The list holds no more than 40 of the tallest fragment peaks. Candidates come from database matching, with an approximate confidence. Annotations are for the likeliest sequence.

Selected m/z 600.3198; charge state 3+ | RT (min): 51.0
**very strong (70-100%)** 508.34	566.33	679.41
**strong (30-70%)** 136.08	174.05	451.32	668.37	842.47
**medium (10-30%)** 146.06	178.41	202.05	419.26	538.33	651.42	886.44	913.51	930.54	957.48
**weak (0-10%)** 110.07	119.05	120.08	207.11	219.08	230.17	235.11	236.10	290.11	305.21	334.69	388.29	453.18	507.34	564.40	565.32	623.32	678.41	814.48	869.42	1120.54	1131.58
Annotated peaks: 451.32 [y1+]; 508.34 [y2+]; 668.37 [y3+]; 334.69 [y3++]; 886.44 [y4+]; 957.48 [y5+]; 1120.54 [y6+]; 419.26 [b1+]; 566.33 [b2+]; 679.41 [b3+]; 842.47 [b4+]; 913.51 [b5+]; 1131.58 [b6+]; 869.42 [y4-NH3+]; 538.33 [a2+]; 651.42 [a3+]; 814.48 [a4+]; 207.11 [internal YA-CO]; 235.11 [internal YA]; 290.11 [internal AW(diox)]; 453.18 [internal YAW(diox)]; 120.08 [imm(F)]; 136.08 [imm(Y)]; 305.21 [cleaved tag]
First choice: (tmtpro)-NFLYAW(diox)C(cam)GK(tmtpro) (90%)
Molecular formula: C71[13C]14H125N15[15N]4O21S
Calculated mass: 1797.9369 Da
Mass error: +0.4 ppm
Cleavages seen: 8 of 8
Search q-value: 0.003
Source protein: ATP-dependent RNA helicase A (DHX9, Q08211)
Location: 6-14
Species: Homo sapiens
Precursor neutral mass: 1797.938 Da
Order not shown by the fragments: none

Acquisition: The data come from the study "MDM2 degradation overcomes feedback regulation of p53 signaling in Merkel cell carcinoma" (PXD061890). Organism of origin: Homo sapiens. The protease used was trypsin. Spectra were recorded on Orbitrap Fusion Lumos using HCD fragmentation.